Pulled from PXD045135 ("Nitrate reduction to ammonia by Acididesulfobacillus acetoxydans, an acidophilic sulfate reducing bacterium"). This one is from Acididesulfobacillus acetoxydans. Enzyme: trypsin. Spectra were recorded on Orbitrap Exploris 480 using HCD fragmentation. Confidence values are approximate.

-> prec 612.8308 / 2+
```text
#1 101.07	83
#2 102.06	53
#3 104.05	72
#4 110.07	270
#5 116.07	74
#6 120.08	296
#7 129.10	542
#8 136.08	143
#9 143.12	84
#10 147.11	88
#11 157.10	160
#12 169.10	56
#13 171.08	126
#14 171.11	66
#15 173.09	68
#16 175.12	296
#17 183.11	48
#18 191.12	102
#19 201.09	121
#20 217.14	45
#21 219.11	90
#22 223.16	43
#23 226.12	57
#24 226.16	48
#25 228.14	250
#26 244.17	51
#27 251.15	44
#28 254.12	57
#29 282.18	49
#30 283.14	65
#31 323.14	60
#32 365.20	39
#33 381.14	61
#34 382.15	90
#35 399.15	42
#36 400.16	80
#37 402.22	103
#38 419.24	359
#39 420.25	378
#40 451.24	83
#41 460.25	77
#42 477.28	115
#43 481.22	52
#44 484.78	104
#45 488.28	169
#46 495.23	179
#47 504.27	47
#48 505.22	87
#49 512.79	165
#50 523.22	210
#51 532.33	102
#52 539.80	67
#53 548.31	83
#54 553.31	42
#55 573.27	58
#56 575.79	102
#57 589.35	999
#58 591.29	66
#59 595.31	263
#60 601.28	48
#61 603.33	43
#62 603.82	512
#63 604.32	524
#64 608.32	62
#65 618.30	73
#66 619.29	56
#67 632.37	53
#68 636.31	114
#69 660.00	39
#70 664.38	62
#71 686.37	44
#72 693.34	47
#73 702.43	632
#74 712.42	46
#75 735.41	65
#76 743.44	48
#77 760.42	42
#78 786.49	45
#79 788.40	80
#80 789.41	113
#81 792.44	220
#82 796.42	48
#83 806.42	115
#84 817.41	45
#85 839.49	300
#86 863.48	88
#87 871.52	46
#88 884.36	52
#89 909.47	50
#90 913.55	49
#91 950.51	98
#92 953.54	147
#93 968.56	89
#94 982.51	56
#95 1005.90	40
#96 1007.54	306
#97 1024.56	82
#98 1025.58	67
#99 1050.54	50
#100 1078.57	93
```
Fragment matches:
y_5	589.35
y_6	702.43
precursor-NH3(2+)	604.32
precursor-H2O(2+)	603.82
y_7(2+)	420.25
y_3	419.24
y_9-NH3	1007.54
y_7	839.49
y_1	175.12
imm. F	120.08
imm. H	110.07
b_5	523.22
a_5	495.23
y_9(2+)	512.79
y_8	953.54
b_2	201.09
y_8(2+)	477.28
b_8	806.42
b_6	636.31
y_3-NH3	402.22
y_4	532.33
b_5-H2O	505.22
internal LG-CO	143.12
y_10(2+)	548.31
b_6-H2O	618.30
a_2	173.09
y_10-NH3(2+)	539.80
internal LG	171.11
a_6	608.32
b_3-H2O	254.12
b_6-NH3	619.29
a_1	102.06
b_10	1050.54
b_7	693.34
internal HL	251.15
internal HL-CO	223.16
internal NHL	365.20
Top candidate: EAANHLGLPFR (very high, 99%)
PTMs: none | Molecular formula: C55H85N17O15 | Error: +4.8 ppm | Organism: Acididesulfobacillus acetoxydans | Measured neutral mass: 1223.647 Da
Likely also present: FAGSAGAQVYVR [z=2] - b_2 219.11, y_5 664.38, y_7 792.44, y_8 863.48, y_9 950.51, y_11 1078.57